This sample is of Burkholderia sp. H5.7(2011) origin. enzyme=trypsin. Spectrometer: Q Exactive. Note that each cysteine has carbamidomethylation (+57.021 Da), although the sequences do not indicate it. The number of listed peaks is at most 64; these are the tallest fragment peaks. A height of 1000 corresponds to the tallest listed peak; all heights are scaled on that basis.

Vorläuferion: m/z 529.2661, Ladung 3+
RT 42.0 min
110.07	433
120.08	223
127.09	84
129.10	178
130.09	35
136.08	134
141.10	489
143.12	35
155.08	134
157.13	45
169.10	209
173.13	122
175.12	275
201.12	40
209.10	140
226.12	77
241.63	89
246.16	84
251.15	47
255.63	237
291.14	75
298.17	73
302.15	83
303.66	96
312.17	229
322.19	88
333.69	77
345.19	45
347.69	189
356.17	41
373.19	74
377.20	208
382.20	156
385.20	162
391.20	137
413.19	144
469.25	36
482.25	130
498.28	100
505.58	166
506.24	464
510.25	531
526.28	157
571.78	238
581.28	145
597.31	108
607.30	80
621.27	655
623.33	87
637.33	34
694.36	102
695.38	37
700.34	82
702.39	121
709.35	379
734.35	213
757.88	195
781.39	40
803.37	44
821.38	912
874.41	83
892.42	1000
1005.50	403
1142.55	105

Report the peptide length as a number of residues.
It has 15 residues.

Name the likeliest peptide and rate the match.
APGFAHLASLDEMAR
Reliability: 0.99
Close rivals: none

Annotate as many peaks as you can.
175.12 = y(1)+, 246.16 = y(2)+, 377.20 = y(3)+, 506.24 = y(4)+, 621.27 = y(5)+, 734.35 = y(6)+, 821.38 = y(7)+, 892.42 = y(8)+, 1005.50 = y(9)+, 1142.55 = y(10)+, 571.78 = y(10)++, 607.30 = y(11)++, 709.35 = y(13)++, 757.88 = y(14)++, 505.58 = y(14)+++, 169.10 = b(2)+, 226.12 = b(3)+, 373.19 = b(4)+, 581.28 = b(6)+, 291.14 = b(6)++, 694.36 = b(7)+, 347.69 = b(7)++, 803.37 = y(7)-H2O+, 874.41 = y(8)-H2O+, 700.34 = y(13)-H2O++, 141.10 = a(2)+, 345.19 = a(4)+, 127.09 = internal PG-CO, 155.08 = internal PG, 173.13 = internal SL-CO, 201.12 = internal SL, 209.10 = internal AH, 251.15 = internal HL, 302.15 = internal PGF, 322.19 = internal AHL, 356.17 = internal FAH, 413.19 = internal GFAH, 469.25 = internal FAHL, 510.25 = internal PGFAH, 623.33 = internal PGFAHL, 110.07 = Imm-H, 120.08 = Imm-F